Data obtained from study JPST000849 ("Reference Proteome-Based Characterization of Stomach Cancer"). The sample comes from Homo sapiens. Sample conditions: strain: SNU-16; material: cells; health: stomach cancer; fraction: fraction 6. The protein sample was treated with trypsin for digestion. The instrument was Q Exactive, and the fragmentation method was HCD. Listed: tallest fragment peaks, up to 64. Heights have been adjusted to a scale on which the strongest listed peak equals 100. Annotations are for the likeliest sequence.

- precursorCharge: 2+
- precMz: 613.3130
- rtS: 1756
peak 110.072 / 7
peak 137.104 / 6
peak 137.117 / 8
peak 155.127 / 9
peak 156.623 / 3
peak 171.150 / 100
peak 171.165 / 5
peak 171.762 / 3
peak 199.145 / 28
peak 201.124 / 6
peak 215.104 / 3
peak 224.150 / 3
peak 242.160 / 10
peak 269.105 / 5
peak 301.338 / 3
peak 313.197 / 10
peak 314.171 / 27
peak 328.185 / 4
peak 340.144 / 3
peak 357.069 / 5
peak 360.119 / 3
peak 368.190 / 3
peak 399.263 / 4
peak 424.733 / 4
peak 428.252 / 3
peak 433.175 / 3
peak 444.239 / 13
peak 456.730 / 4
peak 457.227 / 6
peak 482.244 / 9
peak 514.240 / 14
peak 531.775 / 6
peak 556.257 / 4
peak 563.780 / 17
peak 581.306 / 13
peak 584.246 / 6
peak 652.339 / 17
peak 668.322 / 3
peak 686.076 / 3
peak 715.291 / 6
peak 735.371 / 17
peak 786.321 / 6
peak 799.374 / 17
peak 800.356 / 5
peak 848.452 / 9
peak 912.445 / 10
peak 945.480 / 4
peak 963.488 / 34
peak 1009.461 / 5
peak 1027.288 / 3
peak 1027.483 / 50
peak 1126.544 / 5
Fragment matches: y(1) (155.127), y(2) (242.160), y(3) (313.197), y(4) (444.239), y(5) (581.306), y(6) (652.339), y(7) (799.374), y(8) (912.445), y(8) 2+ (456.730), y(9) (1027.483), y(9) 2+ (514.240), y(10) (1126.544), y(10) 2+ (563.780), b(2) (199.145), b(3) (314.171), y(1)-H2O (137.117), y(2)-H2O (224.150), y(7)-CH4SO (735.371), y(8)-CH4SO (848.452), y(8)-CH4SO 2+ (424.733), y(9)-CH4SO (963.488), y(9)-H2O (1009.461), y(9)-CH4SO 2+ (482.244), a(2) (171.150), internal-VD (215.104), internal-HM (269.105), internal-VDL (328.185), internal-AHM (340.144), immonium H (110.072)
Candidate sequences:
1) VVDLM(+15.99)AHMASK(+8.01), 99%
Molecular formula: C45[13C]6H88N12[15N]2O16S2
Theoretical neutral mass: 1224.6086 Da
Explained intensity: 82%
Cleavages seen: 10 of 10
Species: Homo sapiens
Neutral mass: 1224.611 Da
Residues whose order the peaks leave open: none